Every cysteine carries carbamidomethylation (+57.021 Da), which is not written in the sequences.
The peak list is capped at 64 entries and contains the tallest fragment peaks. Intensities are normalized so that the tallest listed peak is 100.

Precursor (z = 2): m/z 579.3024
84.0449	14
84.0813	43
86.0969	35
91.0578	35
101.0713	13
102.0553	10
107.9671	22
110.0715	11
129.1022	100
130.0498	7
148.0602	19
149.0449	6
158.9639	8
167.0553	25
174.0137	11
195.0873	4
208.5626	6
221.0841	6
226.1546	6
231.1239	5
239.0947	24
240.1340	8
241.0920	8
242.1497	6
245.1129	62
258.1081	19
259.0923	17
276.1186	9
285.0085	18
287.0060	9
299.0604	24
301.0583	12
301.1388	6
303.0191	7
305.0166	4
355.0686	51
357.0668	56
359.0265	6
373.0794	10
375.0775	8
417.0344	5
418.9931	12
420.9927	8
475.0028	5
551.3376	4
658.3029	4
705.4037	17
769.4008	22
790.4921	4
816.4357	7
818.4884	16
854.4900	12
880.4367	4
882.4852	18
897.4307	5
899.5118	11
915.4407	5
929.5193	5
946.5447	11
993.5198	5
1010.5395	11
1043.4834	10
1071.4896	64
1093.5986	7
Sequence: KKHDIM(ox)IQE
Conf.: 0.90
Alternatives: -
Modified residues: oxidation on M6
Calculated monoisotopic mass: 1156.5910 Da
Error: -0.7 ppm
Intensity explained: 30%
Bonds covered: 3 of 8
Source protein: Amidophosphoribosyltransferase (PPAT, Q06203)
Location: 481-489
Organism: Homo sapiens
Observed mass: 1156.590 Da
Order taken from the database: K1-M6
Peak assignments:
84.0449	14 <imm(E-H2O)>
84.0813	43 <imm(K-NH3)>
86.0969	35 <imm(L/I)>
91.0578	35 <none>
101.0713	13 <imm(Q)>
102.0553	10 <imm(E)>
107.9671	22 <none>
110.0715	11 <imm(H)>
129.1022	100 <none>
130.0498	7 <y1-H2O>
148.0602	19 <y1>
149.0449	6 <none>
158.9639	8 <none>
167.0553	25 <none>
174.0137	11 <none>
195.0873	4 <none>
208.5626	6 <none>
221.0841	6 <none>
226.1546	6 <none>
231.1239	5 <none>
239.0947	24 <none>
240.1340	8 <none>
241.0920	8 <none>
242.1497	6 <none>
245.1129	62 <none>
258.1081	19 <y2-H2O>
259.0923	17 <y2-NH3>
276.1186	9 <y2>
285.0085	18 <none>
287.0060	9 <none>
299.0604	24 <none>
301.0583	12 <none>
301.1388	6 <none>
303.0191	7 <none>
305.0166	4 <none>
355.0686	51 <none>
357.0668	56 <none>
359.0265	6 <none>
373.0794	10 <none>
375.0775	8 <none>
417.0344	5 <none>
418.9931	12 <none>
420.9927	8 <none>
475.0028	5 <none>
551.3376	4 <none>
658.3029	4 <none>
705.4037	17 <b6-CH4SO>
769.4008	22 <b6>
790.4921	4 <none>
816.4357	7 <none>
818.4884	16 <b7-CH4SO>
854.4900	12 <a7>
880.4367	4 <none>
882.4852	18 <b7>
897.4307	5 <none>
899.5118	11 <none>
915.4407	5 <none>
929.5193	5 <none>
946.5447	11 <b8-CH4SO>
993.5198	5 <b8-NH3>
1010.5395	11 <b8>
1043.4834	10 <none>
1071.4896	64 <none>
1093.5986	7 <none>

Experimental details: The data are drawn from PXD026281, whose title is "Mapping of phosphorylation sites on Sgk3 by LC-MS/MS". Organism: Homo sapiens. Affinity- and ion-exchange-purified Sgk3 was reduced, alkylated with iodoacetamide, digested with GluC in urea/ammonium bicarbonate, and desalted on C18 stagetips. Nano-LC on a C18 column with a 60 min gradient, then data-dependent HCD on a Q Exactive HF or HF-X. Sample details: strain: HEK 293T cells (expression host); material: purified recombinant Sgk3 protein; extract: GluC digest. The digest was prepared with Glu-C. Fragment m/z values are singly charged equivalents where a charge could be assigned, and as recorded otherwise.